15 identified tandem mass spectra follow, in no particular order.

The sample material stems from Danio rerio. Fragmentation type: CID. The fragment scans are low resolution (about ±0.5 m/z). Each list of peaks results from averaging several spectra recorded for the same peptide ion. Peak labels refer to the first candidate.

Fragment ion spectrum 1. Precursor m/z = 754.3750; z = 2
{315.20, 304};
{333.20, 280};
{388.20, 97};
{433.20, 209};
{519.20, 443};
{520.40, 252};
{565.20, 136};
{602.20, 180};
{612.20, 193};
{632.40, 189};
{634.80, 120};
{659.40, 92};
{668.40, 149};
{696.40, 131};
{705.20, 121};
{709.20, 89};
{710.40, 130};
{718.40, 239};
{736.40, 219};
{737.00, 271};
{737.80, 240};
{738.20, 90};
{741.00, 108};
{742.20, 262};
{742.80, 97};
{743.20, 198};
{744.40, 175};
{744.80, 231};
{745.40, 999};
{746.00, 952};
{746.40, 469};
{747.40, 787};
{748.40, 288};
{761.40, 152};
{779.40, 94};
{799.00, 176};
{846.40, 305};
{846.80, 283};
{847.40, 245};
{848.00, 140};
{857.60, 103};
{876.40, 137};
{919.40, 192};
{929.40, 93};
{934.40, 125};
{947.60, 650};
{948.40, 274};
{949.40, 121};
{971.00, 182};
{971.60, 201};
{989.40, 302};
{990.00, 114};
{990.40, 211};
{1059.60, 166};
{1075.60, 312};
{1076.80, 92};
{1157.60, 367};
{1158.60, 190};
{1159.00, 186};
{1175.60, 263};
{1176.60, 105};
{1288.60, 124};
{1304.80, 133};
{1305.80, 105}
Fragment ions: y3 (333.20); y4 (519.20); y5 (632.40); y6 (747.40); y7 (846.40); y8 (947.60); y9 (1075.60); y11++ (668.40); b4 (433.20); b7 (761.40); b8 (876.40); b9 (989.40); b10 (1175.60); b11 (1304.80); y3-H2O (315.20); b9-H2O (971.60); b10-H2O (1157.60); parent-H2O++ (745.40); y6 13C (748.40); y8 13C (948.40); b10 13C (1176.60); b11 13C (1305.80)
Peptide: GDIFQTVDLWEGK (99%)
PTMs: none
Chemical formula: C69H102N16O22

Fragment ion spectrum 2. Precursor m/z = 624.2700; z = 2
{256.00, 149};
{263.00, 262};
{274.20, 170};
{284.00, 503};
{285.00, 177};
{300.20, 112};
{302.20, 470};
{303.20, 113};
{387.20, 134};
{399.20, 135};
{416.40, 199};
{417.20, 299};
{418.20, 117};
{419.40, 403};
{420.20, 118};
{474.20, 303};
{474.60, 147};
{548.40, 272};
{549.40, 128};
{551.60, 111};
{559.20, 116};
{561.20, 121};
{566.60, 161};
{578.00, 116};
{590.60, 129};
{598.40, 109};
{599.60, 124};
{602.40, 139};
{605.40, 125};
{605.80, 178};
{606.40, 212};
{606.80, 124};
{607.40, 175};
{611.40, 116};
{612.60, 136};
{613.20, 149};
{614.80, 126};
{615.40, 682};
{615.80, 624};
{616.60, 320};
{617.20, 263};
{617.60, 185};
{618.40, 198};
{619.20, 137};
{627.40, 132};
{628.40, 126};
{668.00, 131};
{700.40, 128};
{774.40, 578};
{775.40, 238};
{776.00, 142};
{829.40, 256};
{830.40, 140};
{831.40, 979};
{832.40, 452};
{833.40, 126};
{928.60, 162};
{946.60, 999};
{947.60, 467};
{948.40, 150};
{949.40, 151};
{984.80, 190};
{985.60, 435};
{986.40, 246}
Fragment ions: y3 (419.40); y4 (548.40); y6 (774.40); y7 (831.40); y7++ (416.40); y8 (946.60); b2 (302.20); b3 (417.20); b4 (474.20); b6 (700.40); b7 (829.40); b8 (985.60); b3-H2O (399.20); a2 (274.20); parent-H2O++ (615.40); b3 13C (418.20); y3 13C (420.20); y4 13C (549.40); y6 13C (775.40); b7 13C (830.40); y7 13C (832.40); y8 13C (947.60); b8 13C (986.40)
Peptide: DWDGPEERPF (99%)
PTMs: none
Chemical formula: C56H74N14O19

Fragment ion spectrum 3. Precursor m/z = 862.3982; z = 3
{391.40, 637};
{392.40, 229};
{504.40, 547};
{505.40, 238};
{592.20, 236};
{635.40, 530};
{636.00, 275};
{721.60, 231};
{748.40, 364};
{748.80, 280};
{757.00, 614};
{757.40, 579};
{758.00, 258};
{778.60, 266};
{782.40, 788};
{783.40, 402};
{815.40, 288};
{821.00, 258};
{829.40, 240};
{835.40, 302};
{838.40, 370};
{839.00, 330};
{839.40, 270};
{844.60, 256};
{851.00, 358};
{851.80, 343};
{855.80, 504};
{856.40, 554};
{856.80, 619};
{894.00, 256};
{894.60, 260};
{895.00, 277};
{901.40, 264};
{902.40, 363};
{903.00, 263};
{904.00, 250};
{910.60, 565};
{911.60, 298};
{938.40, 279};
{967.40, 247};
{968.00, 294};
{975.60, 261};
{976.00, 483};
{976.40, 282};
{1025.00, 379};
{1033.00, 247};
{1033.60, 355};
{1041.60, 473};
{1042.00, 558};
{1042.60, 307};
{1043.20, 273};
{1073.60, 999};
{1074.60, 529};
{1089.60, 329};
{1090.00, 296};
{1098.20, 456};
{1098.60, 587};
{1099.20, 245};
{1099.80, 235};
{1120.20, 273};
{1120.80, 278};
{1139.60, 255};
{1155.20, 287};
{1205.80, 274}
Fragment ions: y3 (391.40); y4 (504.40); y5 (635.40); y6 (782.40); y7 (910.60); y8 (1073.60); y20++ (1155.20); b13++ (721.60); b14++ (757.00); b15++ (838.40); b16++ (902.40); b17++ (976.00); b18++ (1041.60); b19++ (1098.20); b20-H2O++ (1139.60); parent-H2O+++ (856.80); y3 13C (392.40); y4 13C (505.40); y6 13C (783.40); y7 13C (911.60); y8 13C (1074.60)
Peptide: M[Oxidation]EAPPHIFSVSDNAYQFMLTDR (90%)
PTMs: oxidation on M1
Chemical formula: C114H169N29O36S2

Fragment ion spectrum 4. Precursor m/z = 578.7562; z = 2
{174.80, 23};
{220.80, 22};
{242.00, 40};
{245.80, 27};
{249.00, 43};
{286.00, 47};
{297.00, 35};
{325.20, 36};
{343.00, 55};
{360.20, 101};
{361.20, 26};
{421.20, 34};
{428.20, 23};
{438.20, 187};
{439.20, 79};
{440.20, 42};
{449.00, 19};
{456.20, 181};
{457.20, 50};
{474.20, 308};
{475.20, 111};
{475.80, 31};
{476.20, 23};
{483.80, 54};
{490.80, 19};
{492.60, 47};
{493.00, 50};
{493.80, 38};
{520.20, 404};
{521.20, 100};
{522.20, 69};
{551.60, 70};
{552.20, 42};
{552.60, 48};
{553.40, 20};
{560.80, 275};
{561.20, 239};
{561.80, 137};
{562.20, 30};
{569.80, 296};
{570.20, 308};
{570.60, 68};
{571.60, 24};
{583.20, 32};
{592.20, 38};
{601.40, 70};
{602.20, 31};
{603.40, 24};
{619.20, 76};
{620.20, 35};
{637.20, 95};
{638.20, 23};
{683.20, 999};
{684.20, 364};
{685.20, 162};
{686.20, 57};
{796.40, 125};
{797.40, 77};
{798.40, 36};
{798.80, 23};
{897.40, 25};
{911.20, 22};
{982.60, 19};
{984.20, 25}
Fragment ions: y3 (360.20); y4 (520.20); y5 (683.20); y6 (796.40); y7 (897.40); b5 (474.20); b6 (637.20); b3-H2O (242.00); b5-H2O (456.20); b6-H2O (619.20); parent-H2O++ (570.20); b5-H2O 13C (457.20); b5 13C (475.20); y4 13C (521.20); b6-H2O 13C (620.20); b6 13C (638.20); y5 13C (684.20)
Peptide: GDSTLYC[Carbamidomethyl]NAR (99%)
PTMs: carbamidomethylation on C7
Chemical formula: C46H73N15O18S

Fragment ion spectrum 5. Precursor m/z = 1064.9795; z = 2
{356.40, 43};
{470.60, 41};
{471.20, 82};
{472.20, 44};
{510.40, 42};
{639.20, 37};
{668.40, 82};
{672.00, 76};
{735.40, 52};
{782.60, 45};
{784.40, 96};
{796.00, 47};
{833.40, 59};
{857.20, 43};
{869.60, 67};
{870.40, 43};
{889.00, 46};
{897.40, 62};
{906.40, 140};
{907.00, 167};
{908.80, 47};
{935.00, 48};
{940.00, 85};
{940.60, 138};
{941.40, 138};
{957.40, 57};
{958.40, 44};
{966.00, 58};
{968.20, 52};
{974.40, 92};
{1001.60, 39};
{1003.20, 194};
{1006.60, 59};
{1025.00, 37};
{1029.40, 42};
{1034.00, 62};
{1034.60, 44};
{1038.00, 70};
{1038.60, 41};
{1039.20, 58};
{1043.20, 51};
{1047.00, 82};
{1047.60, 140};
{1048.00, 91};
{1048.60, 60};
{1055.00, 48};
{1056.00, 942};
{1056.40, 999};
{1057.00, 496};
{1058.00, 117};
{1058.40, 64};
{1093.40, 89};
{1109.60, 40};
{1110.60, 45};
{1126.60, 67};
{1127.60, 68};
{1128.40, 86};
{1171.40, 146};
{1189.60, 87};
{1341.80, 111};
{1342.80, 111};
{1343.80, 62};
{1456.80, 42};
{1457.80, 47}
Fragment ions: y4 (510.40); y6 (668.40); y7 (782.60); y8 (869.60); y9 (940.60); y11 (1126.60); y13 (1341.80); y14 (1456.80); y17++ (906.40); b11 (1189.60); y10-NH3 (1038.60); y11-NH3 (1109.60); b11-H2O (1171.40); parent-H2O++ (1056.40); y8 13C (870.40); y13 13C (1342.80); y14 13C (1457.80)
Peptide: ESTPEEDSKADASNSASLYK (99%)
PTMs: none
Chemical formula: C87H137N23O39

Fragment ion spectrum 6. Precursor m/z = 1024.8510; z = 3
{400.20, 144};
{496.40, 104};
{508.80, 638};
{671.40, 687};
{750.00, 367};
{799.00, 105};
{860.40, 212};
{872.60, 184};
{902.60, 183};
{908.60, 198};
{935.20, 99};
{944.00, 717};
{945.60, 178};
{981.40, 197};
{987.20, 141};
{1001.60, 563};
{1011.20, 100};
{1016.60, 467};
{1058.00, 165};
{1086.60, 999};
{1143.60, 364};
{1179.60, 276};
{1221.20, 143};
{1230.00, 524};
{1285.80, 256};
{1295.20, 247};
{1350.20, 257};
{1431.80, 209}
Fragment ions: y4 (400.20); y10 (1016.60); y10++ (508.80); y13++ (671.40); y16++ (799.00); y17++ (872.60); y21++ (1058.00); y23++ (1143.60); y25++ (1230.00); y28++ (1431.80); y29+++ (987.20); b8 (902.60); y29-H2O+++ (981.40)
Peptide: LPFQETADGLDAAFVGVPIDTGTSNRPGAR (90%)
PTMs: none
Chemical formula: C134H210N38O45

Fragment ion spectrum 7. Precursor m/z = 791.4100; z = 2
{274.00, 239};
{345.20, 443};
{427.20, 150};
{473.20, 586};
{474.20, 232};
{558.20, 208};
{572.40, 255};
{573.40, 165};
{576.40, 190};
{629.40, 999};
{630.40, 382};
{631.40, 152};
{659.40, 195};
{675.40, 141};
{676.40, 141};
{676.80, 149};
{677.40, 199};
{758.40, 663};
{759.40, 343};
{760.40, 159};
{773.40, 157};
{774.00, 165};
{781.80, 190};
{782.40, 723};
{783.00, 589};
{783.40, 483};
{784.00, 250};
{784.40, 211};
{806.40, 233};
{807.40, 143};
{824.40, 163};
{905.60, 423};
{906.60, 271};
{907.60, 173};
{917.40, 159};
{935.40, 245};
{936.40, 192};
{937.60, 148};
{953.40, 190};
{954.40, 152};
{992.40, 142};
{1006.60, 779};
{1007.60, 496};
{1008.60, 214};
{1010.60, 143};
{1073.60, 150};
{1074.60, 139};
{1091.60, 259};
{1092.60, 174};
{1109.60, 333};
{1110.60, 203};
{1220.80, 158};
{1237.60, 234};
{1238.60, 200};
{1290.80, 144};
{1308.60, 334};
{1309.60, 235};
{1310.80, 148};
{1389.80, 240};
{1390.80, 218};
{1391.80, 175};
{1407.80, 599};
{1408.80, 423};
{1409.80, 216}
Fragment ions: y3 (345.20); y4 (473.20); y5 (572.40); y6 (629.40); y7 (758.40); y8 (905.60); y9 (1006.60); y11 (1220.80); y12++ (676.40); b5 (576.40); b6 (677.40); b7 (824.40); b8 (953.40); b9 (1010.60); b10 (1109.60); b11 (1237.60); b12 (1308.60); b13 (1407.80); b5-H2O (558.20); b6-H2O (659.40); b7-H2O (806.40); b8-H2O (935.40); b9-H2O (992.40); b10-H2O (1091.60); b13-H2O (1389.80); parent-H2O++ (782.40); y4 13C (474.20); y6 13C (630.40); y7 13C (759.40); b7-H2O 13C (807.40); y8 13C (906.60); y9 13C (1007.60); b10-H2O 13C (1092.60); b10 13C (1110.60); b11 13C (1238.60); b12 13C (1309.60); b13-H2O 13C (1390.80); b13 13C (1408.80)
Peptide: MVMTLTFEGVQAVR (99%)
PTMs: none
Chemical formula: C69H116N18O20S2

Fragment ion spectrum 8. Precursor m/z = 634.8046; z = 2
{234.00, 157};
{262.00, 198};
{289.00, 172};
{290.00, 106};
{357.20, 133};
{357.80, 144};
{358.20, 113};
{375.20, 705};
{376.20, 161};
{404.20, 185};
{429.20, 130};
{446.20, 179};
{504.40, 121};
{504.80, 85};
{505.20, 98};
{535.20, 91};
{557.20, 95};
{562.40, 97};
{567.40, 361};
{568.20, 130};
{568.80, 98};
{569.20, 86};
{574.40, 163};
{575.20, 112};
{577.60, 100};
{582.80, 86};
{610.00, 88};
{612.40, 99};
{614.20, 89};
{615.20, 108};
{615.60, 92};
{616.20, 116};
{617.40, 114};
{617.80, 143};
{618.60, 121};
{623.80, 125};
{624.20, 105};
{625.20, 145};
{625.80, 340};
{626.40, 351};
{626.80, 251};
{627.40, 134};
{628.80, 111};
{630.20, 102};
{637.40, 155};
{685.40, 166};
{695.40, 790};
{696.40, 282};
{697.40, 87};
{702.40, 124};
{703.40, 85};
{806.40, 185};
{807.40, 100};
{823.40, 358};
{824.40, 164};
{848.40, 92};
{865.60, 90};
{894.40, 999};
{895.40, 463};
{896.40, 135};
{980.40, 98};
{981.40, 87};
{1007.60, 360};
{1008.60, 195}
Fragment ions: y2 (289.00); y3 (404.20); y4 (567.40); y6 (695.40); y7 (823.40); y8 (894.40); y9 (1007.60); y9++ (504.40); b2 (262.00); b3 (375.20); b4 (446.20); b5 (574.40); b7 (702.40); b8 (865.60); b9 (980.40); y7-NH3 (806.40); b3-H2O (357.20); b4-NH3 (429.20); b5-NH3 (557.20); b7-NH3 (685.40); b8-NH3 (848.40); a2 (234.00); parent-H2O++ (625.80); b3 13C (376.20); y6 13C (696.40); y7-NH3 13C (807.40); y7 13C (824.40); y8 13C (895.40); y9 13C (1008.60)
Peptide: NFIAQGAYDNR (99%)
PTMs: none
Chemical formula: C55H81N17O18

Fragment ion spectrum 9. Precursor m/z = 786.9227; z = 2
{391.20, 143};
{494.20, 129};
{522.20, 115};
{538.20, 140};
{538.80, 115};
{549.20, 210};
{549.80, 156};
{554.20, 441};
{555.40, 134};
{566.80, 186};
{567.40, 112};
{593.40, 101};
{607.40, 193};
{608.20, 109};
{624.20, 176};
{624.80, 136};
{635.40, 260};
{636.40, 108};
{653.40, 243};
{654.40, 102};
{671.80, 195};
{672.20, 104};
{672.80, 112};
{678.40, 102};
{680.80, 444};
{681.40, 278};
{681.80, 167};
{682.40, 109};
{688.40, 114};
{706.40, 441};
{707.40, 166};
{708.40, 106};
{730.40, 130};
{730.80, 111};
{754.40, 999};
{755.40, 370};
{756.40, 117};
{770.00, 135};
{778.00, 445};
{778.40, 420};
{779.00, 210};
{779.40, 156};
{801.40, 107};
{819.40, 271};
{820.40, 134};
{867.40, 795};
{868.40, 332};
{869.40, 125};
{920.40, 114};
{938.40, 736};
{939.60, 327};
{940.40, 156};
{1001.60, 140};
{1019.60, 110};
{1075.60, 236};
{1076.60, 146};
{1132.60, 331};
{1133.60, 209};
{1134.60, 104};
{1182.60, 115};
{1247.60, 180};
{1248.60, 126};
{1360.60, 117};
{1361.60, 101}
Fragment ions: y3 (391.20); y4 (554.20); y5 (653.40); y6 (754.40); y7 (867.40); y8 (938.40); y9 (1075.60); y10 (1132.60); y10++ (566.80); y11 (1247.60); y12 (1360.60); y12++ (680.80); y13++ (730.40); b6 (635.40); b7 (706.40); b8 (819.40); b10 (1019.60); b11 (1182.60); b7-H2O (688.40); b8-H2O (801.40); b10-H2O (1001.60); a6 (607.40); a7 (678.40); b9 or y8-H2O (920.40); parent-H2O++ (778.00); b6 13C (636.40); y5 13C (654.40); b7 13C (707.40); y6 13C (755.40); b8 13C (820.40); y7 13C (868.40); y8 13C (939.60); y9 13C (1076.60); y10 13C (1133.60); y11 13C (1248.60); y12 13C (1361.60)
Peptide: LVIDGHAITVYSER (99%)
PTMs: none
Chemical formula: C70H113N19O22
Species: Danio rerio

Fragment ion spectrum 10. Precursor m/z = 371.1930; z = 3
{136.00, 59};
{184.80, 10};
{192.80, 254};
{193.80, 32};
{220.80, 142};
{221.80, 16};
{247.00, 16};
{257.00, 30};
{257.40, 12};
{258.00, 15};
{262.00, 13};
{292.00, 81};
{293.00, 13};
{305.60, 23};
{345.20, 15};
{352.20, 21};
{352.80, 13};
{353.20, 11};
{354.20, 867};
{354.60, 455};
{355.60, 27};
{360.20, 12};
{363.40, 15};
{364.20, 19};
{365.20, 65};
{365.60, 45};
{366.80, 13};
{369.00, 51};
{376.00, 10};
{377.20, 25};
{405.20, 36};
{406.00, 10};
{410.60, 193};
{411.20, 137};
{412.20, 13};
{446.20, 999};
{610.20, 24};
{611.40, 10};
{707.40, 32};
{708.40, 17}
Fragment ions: y4++ (257.00); y5 (610.20); y5++ (305.60); y6 (707.40); y6++ (354.20); y7++ (410.60); y8++ (446.20); y9+++ (352.20); b2 (220.80); b3 (292.00); b4 (405.20); b7++ (369.00); a2 (192.80); a4 (377.20); parent-H2O+++ (365.20); Imm-Y (136.00); y6 13C (708.40)
Peptide: GYALPPHNSR (99%)
PTMs: none
Chemical formula: C49H74N16O14

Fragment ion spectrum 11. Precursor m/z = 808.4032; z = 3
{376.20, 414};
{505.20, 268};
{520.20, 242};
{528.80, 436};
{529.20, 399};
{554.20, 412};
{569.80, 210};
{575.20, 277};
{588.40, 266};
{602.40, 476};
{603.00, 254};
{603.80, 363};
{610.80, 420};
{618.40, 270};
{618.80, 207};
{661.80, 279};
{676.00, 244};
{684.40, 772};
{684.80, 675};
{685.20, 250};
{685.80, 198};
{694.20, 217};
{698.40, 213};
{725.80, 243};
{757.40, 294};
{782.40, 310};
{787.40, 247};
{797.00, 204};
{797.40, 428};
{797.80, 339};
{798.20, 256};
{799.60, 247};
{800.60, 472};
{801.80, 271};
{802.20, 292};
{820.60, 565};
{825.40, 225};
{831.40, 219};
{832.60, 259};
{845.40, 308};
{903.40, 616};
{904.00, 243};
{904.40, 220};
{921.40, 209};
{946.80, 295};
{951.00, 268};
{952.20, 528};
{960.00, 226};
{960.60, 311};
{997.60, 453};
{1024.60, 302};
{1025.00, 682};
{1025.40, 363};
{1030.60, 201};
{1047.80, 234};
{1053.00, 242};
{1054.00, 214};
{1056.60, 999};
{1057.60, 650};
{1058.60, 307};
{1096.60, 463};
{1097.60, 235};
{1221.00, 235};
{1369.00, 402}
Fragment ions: y4 (376.20); y5 (505.20); y6 (618.40); y8 (831.40); y10 (1056.60); y10++ (528.80); y11++ (602.40); y13++ (694.20); b10++ (575.20); b11++ (610.80); b12++ (684.40); b14++ (797.00); b16++ (903.40); b17++ (960.00); b18++ (1025.00); b19++ (1053.00); b20++ (1096.60); y15-H2O++ (799.60); b17-H2O++ (951.00); y10 13C (1057.60)
Peptide: GQNHLEEVELAFPQNVIEGSGR (90%)
PTMs: none
Chemical formula: C104H163N31O36

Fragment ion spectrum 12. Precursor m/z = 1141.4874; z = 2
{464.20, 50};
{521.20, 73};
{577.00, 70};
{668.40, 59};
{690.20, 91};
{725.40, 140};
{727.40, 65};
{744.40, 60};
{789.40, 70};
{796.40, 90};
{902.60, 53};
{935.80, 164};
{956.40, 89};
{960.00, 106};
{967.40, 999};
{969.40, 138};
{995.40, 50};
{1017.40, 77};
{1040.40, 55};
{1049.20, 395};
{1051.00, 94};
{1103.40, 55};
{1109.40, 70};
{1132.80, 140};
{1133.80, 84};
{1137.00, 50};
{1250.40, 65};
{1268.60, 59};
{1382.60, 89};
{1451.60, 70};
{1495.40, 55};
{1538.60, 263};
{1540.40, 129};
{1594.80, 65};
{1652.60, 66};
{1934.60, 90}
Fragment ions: y5 (521.20); y6 (668.40); y7 (725.40); y8 (796.40); y9 (956.40); y10 (1103.40); y11 (1250.40); y13 (1451.60); y14 (1538.60); y18++ (967.40); y19++ (1049.20); b7 (744.40); b7-NH3 (727.40); parent-H2O++ (1132.80)
Peptide: NAYPGQISSNM[Oxidation]FC[Carbamidomethyl]AGFMEGGK (99%)
PTMs: oxidation on M11 and carbamidomethylation on C13
Chemical formula: C97H144N26O32S3

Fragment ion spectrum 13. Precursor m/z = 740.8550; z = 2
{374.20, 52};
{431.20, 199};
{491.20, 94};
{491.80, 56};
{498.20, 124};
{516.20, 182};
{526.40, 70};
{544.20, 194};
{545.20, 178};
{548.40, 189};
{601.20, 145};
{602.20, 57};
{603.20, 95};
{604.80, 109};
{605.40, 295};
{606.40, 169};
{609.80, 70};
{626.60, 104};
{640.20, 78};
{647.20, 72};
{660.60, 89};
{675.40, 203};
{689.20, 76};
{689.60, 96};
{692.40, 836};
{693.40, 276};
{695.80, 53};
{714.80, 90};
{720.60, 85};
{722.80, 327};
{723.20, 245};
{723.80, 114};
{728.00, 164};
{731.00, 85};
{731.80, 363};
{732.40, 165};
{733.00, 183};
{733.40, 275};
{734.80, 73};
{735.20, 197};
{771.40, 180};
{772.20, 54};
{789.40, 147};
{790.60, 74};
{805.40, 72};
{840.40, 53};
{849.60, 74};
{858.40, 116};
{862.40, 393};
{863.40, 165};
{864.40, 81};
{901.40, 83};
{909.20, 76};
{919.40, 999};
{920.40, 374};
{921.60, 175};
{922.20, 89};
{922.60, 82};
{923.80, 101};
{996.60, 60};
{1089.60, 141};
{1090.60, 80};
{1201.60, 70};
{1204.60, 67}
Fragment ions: y5 (491.20); y6 (548.40); y7 (605.40); y8 (692.40); y9 (805.40); y10 (862.40); y11 (919.40); y13 (1089.60); y14 (1204.60); b8 (789.40); y8-NH3 (675.40); y11-H2O (901.40); b3-H2O (374.20); b4-H2O (431.20); b5-H2O (544.20); b6-H2O (601.20); b8-H2O (771.40); b9-H2O (858.40); b14-H2O (1201.60); parent-H2O++ (731.80); b6-H2O 13C (602.20); y8 13C (693.40); b8 13C (790.60); y10 13C (863.40); y11 13C (920.40)
Peptide: EFDGIGGLSGGGATSR (99%)
PTMs: none
Chemical formula: C61H97N19O24
Species: Danio rerio

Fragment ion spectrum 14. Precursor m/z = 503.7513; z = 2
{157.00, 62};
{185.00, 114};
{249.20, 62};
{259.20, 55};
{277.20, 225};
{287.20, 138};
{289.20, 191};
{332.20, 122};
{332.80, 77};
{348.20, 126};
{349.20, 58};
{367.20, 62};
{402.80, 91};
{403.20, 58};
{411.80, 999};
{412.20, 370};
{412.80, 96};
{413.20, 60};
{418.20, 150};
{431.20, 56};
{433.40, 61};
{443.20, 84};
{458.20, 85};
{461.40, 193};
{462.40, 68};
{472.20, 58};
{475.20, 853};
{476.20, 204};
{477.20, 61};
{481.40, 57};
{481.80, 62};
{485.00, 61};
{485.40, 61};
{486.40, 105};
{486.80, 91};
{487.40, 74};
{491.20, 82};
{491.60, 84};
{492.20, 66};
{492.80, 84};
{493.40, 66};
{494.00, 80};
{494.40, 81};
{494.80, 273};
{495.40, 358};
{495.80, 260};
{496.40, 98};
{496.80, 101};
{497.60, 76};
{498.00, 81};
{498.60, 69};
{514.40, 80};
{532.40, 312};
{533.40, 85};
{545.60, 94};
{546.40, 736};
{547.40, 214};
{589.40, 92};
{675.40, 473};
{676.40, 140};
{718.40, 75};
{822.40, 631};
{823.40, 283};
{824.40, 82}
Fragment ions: y2 (289.20); y3 (418.20); y4 (475.20); y5 (546.40); y6 (675.40); y7 (822.40); y7++ (411.80); b2 (185.00); b3 (332.20); b4 (461.40); b5 (532.40); b6 (589.40); b7 (718.40); y4-NH3 (458.20); b4-H2O (443.20); b5-H2O (514.40); parent-H2O++ (494.80); b4 13C (462.40); y4 13C (476.20); b5 13C (533.40); y5 13C (547.40); y6 13C (676.40); y7 13C (823.40)
Peptide: ALFEAGENR (99%)
PTMs: none
Chemical formula: C43H67N13O15

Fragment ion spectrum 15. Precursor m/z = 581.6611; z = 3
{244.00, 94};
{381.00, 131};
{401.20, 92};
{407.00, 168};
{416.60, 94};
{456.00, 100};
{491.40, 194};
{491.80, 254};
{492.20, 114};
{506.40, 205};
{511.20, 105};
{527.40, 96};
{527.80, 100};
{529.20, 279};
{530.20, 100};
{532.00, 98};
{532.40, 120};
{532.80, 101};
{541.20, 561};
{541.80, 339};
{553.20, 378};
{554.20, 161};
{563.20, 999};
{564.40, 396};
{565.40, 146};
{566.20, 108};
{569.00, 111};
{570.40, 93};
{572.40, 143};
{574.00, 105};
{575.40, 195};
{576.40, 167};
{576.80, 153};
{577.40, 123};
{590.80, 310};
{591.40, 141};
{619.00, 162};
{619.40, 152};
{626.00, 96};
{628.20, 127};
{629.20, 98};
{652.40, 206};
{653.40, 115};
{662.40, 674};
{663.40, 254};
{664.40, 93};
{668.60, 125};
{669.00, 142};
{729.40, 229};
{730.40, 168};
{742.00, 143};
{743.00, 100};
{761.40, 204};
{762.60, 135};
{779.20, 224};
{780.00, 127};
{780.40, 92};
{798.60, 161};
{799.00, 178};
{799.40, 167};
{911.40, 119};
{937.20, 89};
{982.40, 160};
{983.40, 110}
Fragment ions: y4 (506.40); y5 (563.20); y6 (662.40); y7 (761.40); y14++ (729.40); y15++ (779.20); b4 (401.20); b5 (529.20); b9 (911.40); b10 (982.40); b10++ (491.80); b11++ (541.20); b12++ (590.80); b13++ (619.40); b14++ (669.00); b16++ (799.00); b5-H2O (511.20); b5 13C (530.20); y6 13C (663.40); b10 13C (983.40)
Peptide: DAVDKPDGLAVVGVFLK (99%)
PTMs: none
Chemical formula: C80H131N19O24